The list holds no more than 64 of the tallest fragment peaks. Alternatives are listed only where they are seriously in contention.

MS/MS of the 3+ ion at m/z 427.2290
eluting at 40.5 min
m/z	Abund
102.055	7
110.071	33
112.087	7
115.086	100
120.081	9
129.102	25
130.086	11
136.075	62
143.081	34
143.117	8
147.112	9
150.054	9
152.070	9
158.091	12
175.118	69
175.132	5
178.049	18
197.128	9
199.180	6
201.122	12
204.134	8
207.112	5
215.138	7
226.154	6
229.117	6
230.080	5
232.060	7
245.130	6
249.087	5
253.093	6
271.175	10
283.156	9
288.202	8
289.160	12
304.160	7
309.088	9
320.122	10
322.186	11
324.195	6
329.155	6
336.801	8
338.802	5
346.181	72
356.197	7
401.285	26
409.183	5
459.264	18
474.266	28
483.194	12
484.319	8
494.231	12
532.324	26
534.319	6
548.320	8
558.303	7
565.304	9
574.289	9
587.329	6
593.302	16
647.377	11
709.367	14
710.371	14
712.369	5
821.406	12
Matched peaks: 110.071 -> immonium H; 112.087 -> immonium R-17; 158.091 -> y(1)-17; 175.118 -> y(1); 289.160 -> y(3); 322.186 -> b(3); 329.155 -> y(4)-17; 346.181 -> y(4); 409.183 -> internal HDGV; 459.264 -> y(5); 494.231 -> b(5); 565.304 -> a(6); 574.289 -> y(6); 593.302 -> b(6); 821.406 -> b(8)
Possible sequences:
1) ALHDGVLDIGGGR (confidence 99%)
Molecular formula: C54H90N18O18
Monoisotopic mass: 1278.6680 Da
Precursor mass error: -2.2 ppm
Intensity explained: 32%
Precursor neutral mass: 1278.665 Da
Order taken from the database: A1-H3, D4-G5

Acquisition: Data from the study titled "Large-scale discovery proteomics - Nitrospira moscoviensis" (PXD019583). The sample derives from Nitrospira moscoviensis. The sample: run type: fraction series; strain: M-1; genome: NZ_CP011801.1; material: cells; medium: NOB mineral salts medium with nitrite; setting: membrane bioreactor, steady state; extract: soluble protein fraction, high pH reversed-phase fractionated; fraction: high pH fraction 4. Proteins were digested with trypsin. For these measurements the instrument was Q Exactive.